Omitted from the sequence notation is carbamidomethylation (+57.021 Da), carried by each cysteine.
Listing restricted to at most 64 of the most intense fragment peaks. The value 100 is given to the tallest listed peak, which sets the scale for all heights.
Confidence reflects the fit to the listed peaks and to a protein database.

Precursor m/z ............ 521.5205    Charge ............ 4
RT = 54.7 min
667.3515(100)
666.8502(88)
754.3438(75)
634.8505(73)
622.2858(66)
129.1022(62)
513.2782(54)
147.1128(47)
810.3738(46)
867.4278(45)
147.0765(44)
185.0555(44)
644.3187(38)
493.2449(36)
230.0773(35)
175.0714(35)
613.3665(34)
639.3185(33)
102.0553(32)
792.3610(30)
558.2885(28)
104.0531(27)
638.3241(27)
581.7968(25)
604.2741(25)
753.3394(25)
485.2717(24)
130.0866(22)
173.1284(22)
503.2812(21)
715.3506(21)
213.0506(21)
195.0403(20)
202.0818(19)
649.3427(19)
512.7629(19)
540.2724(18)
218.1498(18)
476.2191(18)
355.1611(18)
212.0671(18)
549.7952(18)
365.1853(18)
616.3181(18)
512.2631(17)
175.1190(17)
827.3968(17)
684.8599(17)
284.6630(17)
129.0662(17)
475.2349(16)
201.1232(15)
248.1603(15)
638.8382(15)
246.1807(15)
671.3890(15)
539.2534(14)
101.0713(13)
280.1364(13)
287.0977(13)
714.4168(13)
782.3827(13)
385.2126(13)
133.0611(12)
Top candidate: IRDQMAATEQD(-18.01)KTPLQQK
ID confidence: outside chance, 20%
Close rivals: IRDQMAAT(-18.01)EQDKTPLQQK - outside chance, 10%; IRDQMAATE(-18.01)QDKTPLQQK - outside chance, 5%
Measured neutral mass: 2082.053 Da
Marked peaks, taking the likeliest candidate:
y1-H2O: 129.1022
b4: 513.2782
y1: 147.1128
b5: 644.3187
y5: 613.3665
imm(E): 102.0553
imm(M): 104.0531
y1-NH3: 130.0866
b6: 715.3506
y11²⁺: 649.3427
y12²⁺: 684.8599
imm(Q): 101.0713
y6: 714.4168

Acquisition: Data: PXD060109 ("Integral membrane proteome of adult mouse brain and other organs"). Taxon: Mus musculus. The protease used was trypsin.